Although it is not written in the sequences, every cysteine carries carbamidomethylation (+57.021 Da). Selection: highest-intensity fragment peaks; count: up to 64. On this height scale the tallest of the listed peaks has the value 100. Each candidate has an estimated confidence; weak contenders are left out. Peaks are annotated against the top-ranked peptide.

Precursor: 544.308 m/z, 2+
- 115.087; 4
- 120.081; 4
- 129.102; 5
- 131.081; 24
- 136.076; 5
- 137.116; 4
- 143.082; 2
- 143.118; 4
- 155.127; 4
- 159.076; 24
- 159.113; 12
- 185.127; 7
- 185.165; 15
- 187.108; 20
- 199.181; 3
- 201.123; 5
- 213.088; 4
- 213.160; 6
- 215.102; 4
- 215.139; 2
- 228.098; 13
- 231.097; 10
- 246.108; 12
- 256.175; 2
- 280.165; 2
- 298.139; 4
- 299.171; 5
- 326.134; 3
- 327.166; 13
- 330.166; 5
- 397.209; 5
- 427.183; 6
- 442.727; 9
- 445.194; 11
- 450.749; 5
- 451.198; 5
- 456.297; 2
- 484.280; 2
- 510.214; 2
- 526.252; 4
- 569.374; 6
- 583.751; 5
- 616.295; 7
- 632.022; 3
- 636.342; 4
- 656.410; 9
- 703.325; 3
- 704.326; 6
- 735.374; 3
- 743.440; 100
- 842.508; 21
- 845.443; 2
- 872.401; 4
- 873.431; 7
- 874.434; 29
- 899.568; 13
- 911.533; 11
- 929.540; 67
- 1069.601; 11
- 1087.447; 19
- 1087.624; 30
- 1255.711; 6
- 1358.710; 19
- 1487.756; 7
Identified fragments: 743.440 y(7) | 929.540 y(9) | 131.081 a(2) | 159.076 b(2) | 842.508 y(8) | 187.108 SV internal | 327.166 b(4)-H2O | 228.098 b(3)-H2O | 159.113 SV-CO internal | 246.108 b(3) | 911.533 y(9)-H2O | 656.410 y(6) | 569.374 y(5) | 201.123 SI internal | 155.127 y(1) | 137.116 y(1)-H2O | 256.175 y(2) | 215.139 LT internal
Best match: SASVSSISLTK(+8.01)
Probability correct: 0.99
Elemental formula: C39[13C]6H82N10[15N]2O18; Monoisotopic mass: 1086.6012 Da; Matched intensity: 52%; Protein: Son of sevenless homolog 1 (SOS1, Q07889); Organism: Homo sapiens; Order not fixed by the main ion series: S1-A2, I7-L9

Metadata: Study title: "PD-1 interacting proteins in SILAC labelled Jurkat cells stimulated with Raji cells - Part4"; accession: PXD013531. Sample: Homo sapiens. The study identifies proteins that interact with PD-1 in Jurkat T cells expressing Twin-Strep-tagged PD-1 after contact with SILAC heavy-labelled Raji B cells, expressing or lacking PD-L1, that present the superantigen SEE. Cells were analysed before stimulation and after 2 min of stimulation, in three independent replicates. Conditions of this sample: strain: Jurkat T cells with heavy-labelled Raji B cells; material: PD-1-OST affinity-purified complexes from cell lysate; extract: Strep-Tactin affinity purification. The digesting enzyme was trypsin. Acquisition was done on Orbitrap Fusion Lumos. Processing: isotope clusters collapsed and converted to charge 1; other peaks left as measured.